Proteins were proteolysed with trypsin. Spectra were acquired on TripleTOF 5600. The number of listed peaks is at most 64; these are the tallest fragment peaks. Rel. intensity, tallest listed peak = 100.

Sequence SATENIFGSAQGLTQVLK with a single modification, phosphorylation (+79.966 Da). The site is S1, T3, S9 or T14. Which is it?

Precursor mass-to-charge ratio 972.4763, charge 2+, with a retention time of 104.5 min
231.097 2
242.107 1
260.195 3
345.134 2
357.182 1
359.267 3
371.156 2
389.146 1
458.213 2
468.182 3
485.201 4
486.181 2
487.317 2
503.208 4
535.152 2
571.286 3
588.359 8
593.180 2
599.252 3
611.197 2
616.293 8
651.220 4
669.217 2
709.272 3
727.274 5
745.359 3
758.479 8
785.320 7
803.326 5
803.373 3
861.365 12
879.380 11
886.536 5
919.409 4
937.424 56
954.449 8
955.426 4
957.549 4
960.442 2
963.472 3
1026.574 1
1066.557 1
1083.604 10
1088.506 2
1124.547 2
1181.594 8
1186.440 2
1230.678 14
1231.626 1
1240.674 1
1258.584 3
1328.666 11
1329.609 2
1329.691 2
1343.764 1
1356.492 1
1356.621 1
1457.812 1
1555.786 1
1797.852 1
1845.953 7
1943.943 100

SATENIFGS(ph)AQGLTQVLK, with S9 as the site. Compatible with y7+ at 758.479 and y8+ at 886.536: S9. Not compatible: T14. With the modification on S9 there is a fit to b6+ at 616.293, y11+ at 1181.594 and y12+ at 1328.666; with it on T3 there is not. Agreement with b6+ at 616.293, y11+ at 1181.594 and y12+ at 1328.666 is found for S9 but not for S1.

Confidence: almost certain, 99%
Fragment ions: y2+ = 260.195 | y3+ = 359.267 | b4-H2O+ = 371.156 | b5-H2O+ = 485.201 | b5-NH3+ = 486.181 | y4+ = 487.317 | b5+ = 503.208 | b6+ = 616.293 | b7-H2O+ = 745.359 | y7+ = 758.479 | b8-NH3+ = 803.373 | y8+ = 886.536 | b10-H3PO4+ = 960.442 | parent-H2O++ = 963.472 | y10-H3PO4+ = 1026.574 | y11-H3PO4+ = 1083.604 | b11-H3PO4+ = 1088.506 | y11+ = 1181.594 | y12-H3PO4+ = 1230.678 | b13-H3PO4+ = 1258.584 | y12+ = 1328.666 | y13-H3PO4+ = 1343.764 | y14-H3PO4+ = 1457.812 | y14+ = 1555.786 | b17+ = 1797.852 | parent+ = 1943.943